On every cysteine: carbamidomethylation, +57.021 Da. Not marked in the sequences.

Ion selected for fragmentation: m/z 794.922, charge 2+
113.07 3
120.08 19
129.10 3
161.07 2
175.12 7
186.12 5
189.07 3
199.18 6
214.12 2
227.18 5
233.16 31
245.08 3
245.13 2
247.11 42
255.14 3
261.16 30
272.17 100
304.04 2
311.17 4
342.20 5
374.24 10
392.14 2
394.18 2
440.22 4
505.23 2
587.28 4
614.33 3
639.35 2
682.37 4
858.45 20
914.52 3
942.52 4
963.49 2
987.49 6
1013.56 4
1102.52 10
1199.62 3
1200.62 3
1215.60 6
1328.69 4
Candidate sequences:
1. FILLDEPFAGVDPR [secure]
Chemical formula: C75H113N17O21 | Monoisotopic mass: 1587.8297 Da | Share of listed intensity explained: 73% | Backbone bonds with an ion: 8 of 13 | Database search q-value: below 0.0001 | Protein match: ABC-transporter ATP-binding protein (yhbG, A0AAI8MKP1) | Protein positions: 157-170 | Organism: Helicobacter cinaedi | Measured neutral mass: 1587.829 Da
Fragment matches: 120.08 immonium F, 175.12 y1, 199.18 internal IL-28, 227.18 internal IL, 233.16 a2, 245.08 internal DE, 245.13 internal PF, 255.14 y2-17, 261.16 b2, 272.17 y2, 342.20 internal LLD, 374.24 b3, 587.28 internal PFAGVD, 614.33 y6, 858.45 y8, 987.49 y9, 1102.52 y10, 1215.60 y11, 1328.69 y12
Likely also present: GMEAGEAFIFVNFR, charge 2, m/z 794.38; its peaks: 189.07 b2, 682.37 y5, 942.52 y7, 1013.56 y8, 1199.62 y10

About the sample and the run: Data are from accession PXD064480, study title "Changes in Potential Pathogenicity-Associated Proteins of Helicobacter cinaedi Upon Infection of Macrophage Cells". Species of origin: Helicobacter cinaedi CCUG 18818 = ATCC BAA-847. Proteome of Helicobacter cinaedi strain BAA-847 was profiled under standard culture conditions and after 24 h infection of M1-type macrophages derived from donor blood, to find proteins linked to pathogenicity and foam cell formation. Sample conditions: strain: ATCC BAA-847. The proteins were cleaved with trypsin. Mass spectrometer: Q Exactive HF.